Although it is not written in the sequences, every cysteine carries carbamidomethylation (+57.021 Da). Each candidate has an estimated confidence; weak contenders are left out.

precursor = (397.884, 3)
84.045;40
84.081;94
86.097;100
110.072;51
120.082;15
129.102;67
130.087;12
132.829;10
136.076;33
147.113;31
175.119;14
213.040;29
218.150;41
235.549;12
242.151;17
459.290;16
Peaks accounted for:
- 147.113: y1 +K
- 218.150: y2 +A
- 459.290: y5 +GAI
- 129.102: y1-H2O
- 130.087: y1-NH3
- 242.151: internal-GAI
- 84.045: Q-NH3 immonium
- 84.081: K-NH3 immonium
- 86.097: L/I immonium
- 120.082: F immonium
Suggested sequence: KFDDQVGAIAK - 0.90
Mods: none | Formula: C53H86N14O17 | Theoretical neutral mass: 1190.6295 Da | Intensity explained: 74% | Order taken from the database: K1-V6, G7-I9

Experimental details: This one is from Microbacterium sp. LEw-1055. Proteins separated by SDS-PAGE, bands sliced and digested with trypsin; peptides analysed by nanoLC-MS/MS on a Q Exactive HF with a 180-min gradient. Recorded for this sample: strain: Viu22. Protein cleavage by trypsin. The instrument in this experiment was Q Exactive HF.